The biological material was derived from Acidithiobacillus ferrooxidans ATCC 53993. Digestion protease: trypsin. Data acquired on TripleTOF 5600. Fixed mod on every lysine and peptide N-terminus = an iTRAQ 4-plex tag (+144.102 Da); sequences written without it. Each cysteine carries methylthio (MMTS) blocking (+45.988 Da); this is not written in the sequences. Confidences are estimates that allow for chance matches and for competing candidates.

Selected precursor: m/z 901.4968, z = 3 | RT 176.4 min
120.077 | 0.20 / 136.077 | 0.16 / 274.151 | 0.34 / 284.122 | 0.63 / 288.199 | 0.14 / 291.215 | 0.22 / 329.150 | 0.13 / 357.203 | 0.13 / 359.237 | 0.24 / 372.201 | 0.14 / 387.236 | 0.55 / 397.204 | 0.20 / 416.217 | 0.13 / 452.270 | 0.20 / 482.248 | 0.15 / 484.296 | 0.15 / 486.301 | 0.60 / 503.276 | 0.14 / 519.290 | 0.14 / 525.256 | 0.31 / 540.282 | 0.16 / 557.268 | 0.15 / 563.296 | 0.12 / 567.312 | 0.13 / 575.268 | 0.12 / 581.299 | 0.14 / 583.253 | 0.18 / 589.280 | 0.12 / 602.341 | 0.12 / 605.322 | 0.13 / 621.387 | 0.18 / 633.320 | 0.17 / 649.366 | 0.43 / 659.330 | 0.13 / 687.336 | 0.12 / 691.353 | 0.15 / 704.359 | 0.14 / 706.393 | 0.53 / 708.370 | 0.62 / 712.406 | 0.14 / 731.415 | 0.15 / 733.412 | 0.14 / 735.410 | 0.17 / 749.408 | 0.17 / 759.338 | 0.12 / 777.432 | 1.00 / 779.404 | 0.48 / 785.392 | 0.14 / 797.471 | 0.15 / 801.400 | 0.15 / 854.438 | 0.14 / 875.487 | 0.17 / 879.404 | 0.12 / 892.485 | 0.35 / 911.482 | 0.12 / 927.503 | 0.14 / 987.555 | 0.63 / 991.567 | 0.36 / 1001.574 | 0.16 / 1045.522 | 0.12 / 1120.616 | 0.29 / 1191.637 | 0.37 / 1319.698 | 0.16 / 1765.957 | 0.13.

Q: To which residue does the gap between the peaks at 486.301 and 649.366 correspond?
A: Gap of 163.065 observed, consistent with residue mass 163.063 for tyrosine (Y).

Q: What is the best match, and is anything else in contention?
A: EIVYGAPLPADLQAEVLAGYAELR (prob. 0.99)

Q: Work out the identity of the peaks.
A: 136.077 imm. Y; 274.151 b1; 284.122 internal PAD; 288.199 y2; 359.237 a2; 387.236 b2; 486.301 b3; 649.366 b4; 691.353 y6-NH3; 706.393 b5; 708.370 y6; 777.432 b6; 779.404 y7; 801.400 y15-NH3++; 892.485 y8; 987.555 b8; 991.567 y9; 1120.616 y10; 1191.637 y11; 1319.698 y12

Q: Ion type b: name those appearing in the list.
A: b1, b2, b3, b4, b5, b6 and b8.

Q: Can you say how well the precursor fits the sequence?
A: That is an error of +8.8 ppm, since the calculated m/z is 901.4889.

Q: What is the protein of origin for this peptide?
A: Phosphoenolpyruvate synthase (DN052_00360, A0A2W1KGQ2), residues 89 to 112.

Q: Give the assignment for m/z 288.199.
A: The m/z 288.199 peak is y2, meaning the last 2 residues (LR), charge 1+.